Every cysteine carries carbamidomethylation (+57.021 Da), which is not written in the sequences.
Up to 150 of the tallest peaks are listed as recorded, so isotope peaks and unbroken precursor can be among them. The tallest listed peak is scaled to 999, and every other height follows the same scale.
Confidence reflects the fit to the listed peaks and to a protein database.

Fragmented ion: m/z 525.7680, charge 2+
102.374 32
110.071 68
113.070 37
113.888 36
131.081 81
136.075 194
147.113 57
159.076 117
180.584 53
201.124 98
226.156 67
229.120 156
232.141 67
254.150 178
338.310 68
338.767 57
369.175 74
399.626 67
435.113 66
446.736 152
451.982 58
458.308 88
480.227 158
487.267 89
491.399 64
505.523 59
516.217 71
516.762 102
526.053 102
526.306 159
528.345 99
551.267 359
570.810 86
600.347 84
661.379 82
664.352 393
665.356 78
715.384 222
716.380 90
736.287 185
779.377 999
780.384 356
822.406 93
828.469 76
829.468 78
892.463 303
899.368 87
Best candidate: GTIDLAM[Oxidation]WK, leaning; GTIDLAMW[Oxidation]K, doubtful
Too few site-determining ions to place the modification firmly.
Species: Ferrimicrobium acidiphilum
Fragment matches, assuming the first: 131.08 (a2); 147.11 (y1); 159.08 (b2); 201.12 (internal-ID-CO); 229.12 (internal-ID); 254.15 (b3-H2O); 369.18 (b4-H2O); 446.74 (y7++); 480.23 (y3); 487.27 (y4-CH4SO); 516.76 (precursor-H2O++); 551.27 (y4); 664.35 (y5); 665.36 (y5 iso1); 715.38 (y6-CH4SO); 779.38 (y6); 780.38 (y6 iso1); 828.47 (y7-CH4SO); 829.47 (y7-CH4SO iso1); 892.46 (y7)

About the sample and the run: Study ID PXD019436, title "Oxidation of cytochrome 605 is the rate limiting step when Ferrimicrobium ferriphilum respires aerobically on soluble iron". The sample was prepared from Ferrimicrobium acidiphilum DSM 19497. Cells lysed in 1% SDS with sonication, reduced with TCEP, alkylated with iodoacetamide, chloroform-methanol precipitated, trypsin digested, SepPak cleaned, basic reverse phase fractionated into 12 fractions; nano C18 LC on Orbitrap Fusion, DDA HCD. Recorded for this sample: strain: DSM 19497; material: cells. The protein sample was treated with trypsin for digestion. Instrument: Orbitrap Fusion (fragmentation by HCD).